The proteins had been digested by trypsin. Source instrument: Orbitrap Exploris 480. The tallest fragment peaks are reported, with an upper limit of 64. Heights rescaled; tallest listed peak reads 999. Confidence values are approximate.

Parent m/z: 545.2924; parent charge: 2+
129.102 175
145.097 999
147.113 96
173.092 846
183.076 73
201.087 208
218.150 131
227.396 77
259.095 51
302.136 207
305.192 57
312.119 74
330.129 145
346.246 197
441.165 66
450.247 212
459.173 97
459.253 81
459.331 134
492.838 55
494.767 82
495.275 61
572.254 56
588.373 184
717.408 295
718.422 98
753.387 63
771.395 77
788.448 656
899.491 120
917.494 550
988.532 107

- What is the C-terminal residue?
  Lysine (K)

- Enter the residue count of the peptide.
  Residue count: 10.

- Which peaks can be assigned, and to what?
  147.113 [y1 +K], 218.150 [y2 +A], 346.246 [y3 +K], 459.331 [y4 +I], 588.373 [y5 +E], 717.408 [y6 +E], 788.448 [y7 +A], 917.494 [y8 +E], 459.253 [y8^2], 988.532 [y9 +A], 494.767 [y9^2], 173.092 [b2 +TA], 302.136 [b3 +E], 129.102 [y1-H2O], 899.491 [y8-H2O], 450.247 [y8-H2O^2], 145.097 [a2], 183.076 [internal AE-H2O], 201.087 [internal AE], 259.095 [internal EE], 312.119 [internal EAE-H2O], 330.129 [internal EAE], 459.173 [internal EAEE]

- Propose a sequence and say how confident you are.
  TAEAEEIKAK - 99%